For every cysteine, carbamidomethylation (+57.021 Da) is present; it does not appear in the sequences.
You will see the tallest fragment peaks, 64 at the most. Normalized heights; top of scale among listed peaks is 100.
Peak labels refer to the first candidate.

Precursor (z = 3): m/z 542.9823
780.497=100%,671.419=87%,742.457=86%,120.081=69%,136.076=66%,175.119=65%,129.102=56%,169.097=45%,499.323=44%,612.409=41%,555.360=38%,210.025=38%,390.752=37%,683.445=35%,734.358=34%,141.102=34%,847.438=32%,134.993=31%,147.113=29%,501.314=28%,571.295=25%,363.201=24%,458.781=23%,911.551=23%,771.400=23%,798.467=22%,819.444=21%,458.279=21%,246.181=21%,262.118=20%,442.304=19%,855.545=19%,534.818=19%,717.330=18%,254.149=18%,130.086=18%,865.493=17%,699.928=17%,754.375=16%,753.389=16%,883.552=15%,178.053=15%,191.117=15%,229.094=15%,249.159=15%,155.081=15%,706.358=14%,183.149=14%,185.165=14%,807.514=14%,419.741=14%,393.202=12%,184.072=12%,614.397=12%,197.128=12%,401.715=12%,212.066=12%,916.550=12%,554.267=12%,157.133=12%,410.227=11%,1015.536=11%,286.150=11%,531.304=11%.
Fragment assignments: 147.11 is y1+ +K, 246.18 is y2+ +V, 442.30 is y4+ +PV, 499.32 is y5+ +G, 612.41 is y6+ +I, 683.45 is y7+ +A, 780.50 is y8+ +P, 390.75 is y8++, 699.93 is y13++, 229.09 is b2+ +NN, 571.30 is b5+ +SVR, 286.15 is b5++, 734.36 is b6+ +Y, 847.44 is b7+ +L, 1015.54 is b9+ +PA, 129.10 is y1-H2O+, 130.09 is y1-NH3+, 212.07 is b2-NH3+, 554.27 is b5-NH3+, 717.33 is b6-NH3+, 706.36 is a6+, 819.44 is a7+, 254.15 is GPV internal, 136.08 is imm(Y)
Assignment: NNSVRYLPAIGPVVK [0.99]
Chemical formula: C74H123N21O20; Theoretical neutral mass: 1625.9253 Da; Share of listed intensity explained: 41%

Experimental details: Proteolysis was carried out with trypsin. Spectra were acquired on Q Exactive.